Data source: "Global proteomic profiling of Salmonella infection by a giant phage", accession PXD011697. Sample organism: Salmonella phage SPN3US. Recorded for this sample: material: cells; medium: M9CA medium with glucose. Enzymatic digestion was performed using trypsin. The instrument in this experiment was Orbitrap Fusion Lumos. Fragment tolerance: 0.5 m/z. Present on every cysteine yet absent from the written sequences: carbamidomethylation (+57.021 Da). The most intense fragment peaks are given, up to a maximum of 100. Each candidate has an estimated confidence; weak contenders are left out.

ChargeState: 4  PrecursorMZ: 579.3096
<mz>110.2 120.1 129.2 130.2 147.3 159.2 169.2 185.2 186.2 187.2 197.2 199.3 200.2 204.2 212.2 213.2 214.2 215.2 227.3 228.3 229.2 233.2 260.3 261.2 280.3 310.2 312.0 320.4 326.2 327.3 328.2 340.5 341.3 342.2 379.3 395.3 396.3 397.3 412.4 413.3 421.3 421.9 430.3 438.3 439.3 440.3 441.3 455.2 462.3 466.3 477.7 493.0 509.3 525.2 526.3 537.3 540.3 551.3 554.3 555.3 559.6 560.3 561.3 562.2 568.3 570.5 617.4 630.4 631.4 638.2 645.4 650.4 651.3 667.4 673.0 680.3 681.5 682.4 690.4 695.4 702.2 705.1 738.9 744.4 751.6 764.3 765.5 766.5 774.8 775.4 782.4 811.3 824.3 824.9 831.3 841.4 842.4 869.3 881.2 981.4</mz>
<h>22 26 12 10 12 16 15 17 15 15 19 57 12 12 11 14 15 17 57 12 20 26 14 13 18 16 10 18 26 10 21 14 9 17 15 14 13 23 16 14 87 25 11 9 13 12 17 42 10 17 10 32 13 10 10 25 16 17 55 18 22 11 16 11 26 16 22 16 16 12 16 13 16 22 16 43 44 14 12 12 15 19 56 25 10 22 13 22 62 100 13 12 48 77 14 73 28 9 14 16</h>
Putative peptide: LLVNNIVWEDHGLMPWHLK
Conf.: 99%
Next best: n/a
Modifications: none; Formula: C109H164N28O26S; Monoisotopic mass: 2313.2092 Da; Explained intensity: 31%; Cleavages seen: 11 of 18; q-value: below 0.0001
Assignments: 110.2 imm(H); 159.2 imm(W); 199.3 y3^2+ or a2; 227.3 b2; 260.3 y2; 326.2 b3; 379.3 y3-18; 397.3 y3; 455.2 y11^3+; 537.3 b5-17; 554.3 b5; 555.3 b5 iso1; 617.4 y10^2+; 650.4 b6-17; 667.4 b6 or b11^2+; 680.3 y5; 681.5 y11^2+; 766.5 b7; 774.8 y12^2+; 811.3 y6; 824.3 y13^2+; 881.2 y14^2+